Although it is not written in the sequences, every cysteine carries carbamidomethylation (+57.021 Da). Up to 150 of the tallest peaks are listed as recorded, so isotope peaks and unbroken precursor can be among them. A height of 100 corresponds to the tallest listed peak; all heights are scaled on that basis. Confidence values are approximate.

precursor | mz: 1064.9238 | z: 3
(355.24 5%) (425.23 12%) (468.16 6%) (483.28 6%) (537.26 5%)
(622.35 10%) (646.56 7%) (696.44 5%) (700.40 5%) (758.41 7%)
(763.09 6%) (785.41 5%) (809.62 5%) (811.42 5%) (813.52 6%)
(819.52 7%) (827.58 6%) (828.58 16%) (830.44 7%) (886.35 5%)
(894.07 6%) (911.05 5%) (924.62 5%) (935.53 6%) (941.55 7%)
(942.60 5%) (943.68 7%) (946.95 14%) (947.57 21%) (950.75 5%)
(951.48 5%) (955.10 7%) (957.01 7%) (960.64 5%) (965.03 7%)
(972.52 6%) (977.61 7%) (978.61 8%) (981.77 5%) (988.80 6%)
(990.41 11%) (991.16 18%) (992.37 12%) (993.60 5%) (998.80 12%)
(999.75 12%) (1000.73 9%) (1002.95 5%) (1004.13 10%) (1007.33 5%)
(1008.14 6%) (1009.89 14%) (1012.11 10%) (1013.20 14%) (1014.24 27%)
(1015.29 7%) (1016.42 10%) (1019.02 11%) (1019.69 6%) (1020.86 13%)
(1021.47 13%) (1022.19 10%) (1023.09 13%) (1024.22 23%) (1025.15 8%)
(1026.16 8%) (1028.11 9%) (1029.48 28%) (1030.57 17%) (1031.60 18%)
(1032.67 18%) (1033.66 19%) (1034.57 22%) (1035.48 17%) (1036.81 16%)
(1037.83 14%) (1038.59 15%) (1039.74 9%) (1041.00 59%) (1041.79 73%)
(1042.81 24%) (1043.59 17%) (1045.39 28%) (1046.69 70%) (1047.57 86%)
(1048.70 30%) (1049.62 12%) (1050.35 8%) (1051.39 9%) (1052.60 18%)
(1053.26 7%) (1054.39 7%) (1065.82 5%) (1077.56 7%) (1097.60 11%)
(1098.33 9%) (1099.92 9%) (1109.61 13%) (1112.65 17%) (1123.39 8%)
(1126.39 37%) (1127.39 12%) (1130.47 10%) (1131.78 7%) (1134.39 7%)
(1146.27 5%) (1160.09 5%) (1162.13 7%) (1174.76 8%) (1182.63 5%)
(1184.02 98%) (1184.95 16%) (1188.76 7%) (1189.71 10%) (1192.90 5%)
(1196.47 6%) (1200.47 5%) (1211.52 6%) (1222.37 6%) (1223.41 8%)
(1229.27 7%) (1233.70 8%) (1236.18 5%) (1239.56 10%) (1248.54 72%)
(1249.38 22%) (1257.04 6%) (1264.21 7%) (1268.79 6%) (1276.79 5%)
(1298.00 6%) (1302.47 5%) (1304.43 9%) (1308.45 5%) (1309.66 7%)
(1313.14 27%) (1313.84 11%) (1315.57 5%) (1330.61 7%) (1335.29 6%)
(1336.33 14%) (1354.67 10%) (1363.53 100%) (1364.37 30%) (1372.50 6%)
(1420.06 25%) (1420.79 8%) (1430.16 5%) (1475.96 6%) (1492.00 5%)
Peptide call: ALGLITEEN(+0.98)GITSPSAIVGLEKGIPTVVGVEK 75%
Annotation:
- 1363.53: y27 2+
- 1184.02: y24 2+
- 1248.54: y25 2+
- 1041.00: y21 2+
- 1126.39: y23 2+
- 1313.14: y26 2+
- 1420.06: y28 2+
- 1112.65: b11
- 828.58: y8
- 946.95: y19 2+ or y28 3+
- 1097.60: y22 2+
- 819.52: y16 2+
- 941.55: y9
- 827.58: b8
- 355.24: b4

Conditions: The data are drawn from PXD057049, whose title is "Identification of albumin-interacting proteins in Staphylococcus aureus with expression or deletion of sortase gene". Sample source (organism): Staphylococcus aureus. Sample conditions: genotype: srtA deletion; treatment: albumin bait; extract: albumin pull-down. Protein digestion was performed with trypsin. Acquisition: CID on LTQ Orbitrap Elite. The fragment scans are low resolution (about ±0.5 m/z).